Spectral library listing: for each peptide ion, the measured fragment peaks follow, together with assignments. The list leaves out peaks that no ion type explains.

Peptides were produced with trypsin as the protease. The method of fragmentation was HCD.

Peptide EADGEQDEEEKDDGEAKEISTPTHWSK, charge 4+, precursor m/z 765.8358
MZ:102.055 i:31 ann:a1, MZ:110.072 i:27 ann:immonium H, MZ:129.102 i:91 ann:y1-H2O, MZ:145.061 i:8 ann:DG-CO internal, MZ:147.113 i:8 ann:y1, MZ:159.076 i:10 ann:AD-CO internal, MZ:173.056 i:23 ann:DG internal, MZ:173.092 i:71 ann:a2,
MZ:183.077 i:99 ann:b2-H2O, MZ:187.072 i:43 ann:AD internal, MZ:200.140 i:20 ann:AK internal, MZ:201.087 i:19 ann:b2, MZ:234.145 i:23 ann:y2, MZ:244.093 i:17 ann:QD internal, MZ:284.088 i:10 ann:DGE-H2O internal, MZ:298.103 i:40 ann:b3-H2O,
MZ:302.098 i:46 ann:DGE internal, MZ:355.125 i:48 ann:b4-H2O, MZ:378.196 i:29 ann:y6 2+, MZ:420.225 i:35 ann:y3, MZ:484.168 i:19 ann:b5-H2O, MZ:503.161 i:8 ann:DEEE internal, MZ:557.284 i:29 ann:y4, MZ:657.345 i:10 ann:y11 2+,
MZ:658.331 i:11 ann:y5, MZ:737.368 i:9 ann:y6-H2O, MZ:755.385 i:100 ann:y6, MZ:785.896 i:25 ann:y14 2+, MZ:811.034 i:38 ann:y21 3+, MZ:853.721 i:37 ann:y22 3+, MZ:856.430 i:33 ann:y7, MZ:900.924 i:25 ann:y16 2+,
MZ:915.741 i:27 ann:y24 3+, MZ:943.465 i:93 ann:y8, MZ:954.088 i:18 ann:y25 3+, MZ:954.418 i:37 ann:y25 3+ 13C, MZ:1056.549 i:48 ann:y9, MZ:1185.590 i:58 ann:y10, MZ:1207.540 i:9 ann:y21-NH3 2+
Certainty: firm

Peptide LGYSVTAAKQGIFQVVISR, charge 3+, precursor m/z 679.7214
MZ:115.087 i:11 ann:AA-CO internal, MZ:120.081 i:93 ann:immonium F, MZ:136.076 i:100 ann:immonium Y, MZ:143.082 i:4 ann:AA internal, MZ:143.118 i:5 ann:a2, MZ:171.113 i:13 ann:b2, MZ:175.119 i:35 ann:y1, MZ:200.139 i:17 ann:AK internal,
MZ:201.124 i:10 ann:VT internal, MZ:251.103 i:8 ann:YS internal, MZ:262.152 i:13 ann:y2, MZ:276.134 i:8 ann:FQ internal, MZ:334.177 i:8 ann:b3, MZ:375.236 i:14 ann:y3, MZ:403.198 i:5 ann:b4-H2O, MZ:474.272 i:5 ann:FQVV internal,
MZ:474.304 i:24 ann:y4, MZ:573.373 i:25 ann:y5, MZ:637.882 i:5 ann:y11 2+, MZ:701.433 i:20 ann:y6, MZ:759.442 i:8 ann:y14 2+, MZ:848.502 i:33 ann:y7, MZ:1018.607 i:34 ann:y9, MZ:1146.666 i:28 ann:y10,
MZ:1345.795 i:9 ann:y12
Certainty: firm

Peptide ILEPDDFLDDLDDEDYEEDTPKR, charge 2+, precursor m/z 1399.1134
MZ:175.119 i:49 ann:y1, MZ:199.181 i:61 ann:a2, MZ:227.175 i:46 ann:b2, MZ:328.113 i:75 ann:PDD internal, MZ:400.267 i:53 ann:y3, MZ:475.183 i:20 ann:PDDF internal, MZ:501.314 i:100 ann:y4, MZ:588.265 i:42 ann:PDDFL internal,
MZ:616.339 i:13 ann:y5, MZ:703.292 i:44 ann:PDDFLD internal, MZ:745.382 i:35 ann:y6, MZ:874.422 i:13 ann:y7, MZ:1037.485 i:43 ann:y8, MZ:1221.502 i:13 ann:y20 2+, MZ:1281.552 i:37 ann:y10, MZ:1396.579 i:33 ann:y11,
MZ:1511.613 i:52 ann:y12, MZ:1624.694 i:13 ann:y13, MZ:1739.705 i:30 ann:y14, MZ:1854.750 i:19 ann:y15
Certainty: firm